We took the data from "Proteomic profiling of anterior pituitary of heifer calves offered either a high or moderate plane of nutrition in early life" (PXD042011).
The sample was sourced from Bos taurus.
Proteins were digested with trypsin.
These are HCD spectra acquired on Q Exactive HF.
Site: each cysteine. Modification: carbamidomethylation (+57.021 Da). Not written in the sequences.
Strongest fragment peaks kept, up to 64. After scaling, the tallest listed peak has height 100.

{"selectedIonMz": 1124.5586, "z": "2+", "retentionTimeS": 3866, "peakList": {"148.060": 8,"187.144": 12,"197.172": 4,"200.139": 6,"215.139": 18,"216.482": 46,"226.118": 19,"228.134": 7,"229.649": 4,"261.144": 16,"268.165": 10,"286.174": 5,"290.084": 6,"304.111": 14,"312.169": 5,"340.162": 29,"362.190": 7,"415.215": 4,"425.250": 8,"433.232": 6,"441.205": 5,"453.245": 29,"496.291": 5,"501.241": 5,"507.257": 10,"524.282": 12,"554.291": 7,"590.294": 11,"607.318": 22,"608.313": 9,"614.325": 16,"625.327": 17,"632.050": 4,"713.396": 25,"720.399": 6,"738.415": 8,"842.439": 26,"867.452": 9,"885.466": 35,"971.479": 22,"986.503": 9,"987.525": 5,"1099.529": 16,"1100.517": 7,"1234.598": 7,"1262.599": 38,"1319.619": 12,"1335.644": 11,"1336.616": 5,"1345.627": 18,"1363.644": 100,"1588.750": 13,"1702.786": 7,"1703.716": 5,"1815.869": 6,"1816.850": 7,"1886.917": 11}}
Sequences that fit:
#1 RTNEIVEEQYTPQNLATLE, probability 99%
Error: +0.3 ppm
Explained intensity: 74%
Peptide ends: one end was not made by the enzyme
Order taken from the database: R1-E4, P12-Q13
Peak assignments:
- 148.060: y(1)
- 187.144: TL-CO internal
- 200.139: NL-CO internal
- 215.139: TL internal
- 226.118: PQ internal
- 228.134: NL internal
- 261.144: y(2)
- 268.165: LAT-H2O internal
- 286.174: LAT internal
- 340.162: PQN internal
- 362.190: y(3)
- 415.215: y(4)-H2O
- 433.232: y(4)
- 441.205: TPQN internal
- 453.245: PQNL internal
- 501.241: b(4)
- 524.282: PQNLA internal
- 614.325: b(5)
- 625.327: PQNLAT internal
- 713.396: b(6)
- 842.439: b(7)
- 867.452: y(8)-H2O
- 885.466: y(8)
- 971.479: b(8)
- 986.503: y(9)
- 1099.529: b(9)
- 1234.598: a(10)
- 1262.599: b(10)
- 1335.644: a(11)
- 1345.627: b(11)-H2O
- 1363.644: b(11)
- 1588.750: b(13)
- 1702.786: b(14)
- 1815.869: b(15)
- 1886.917: b(16)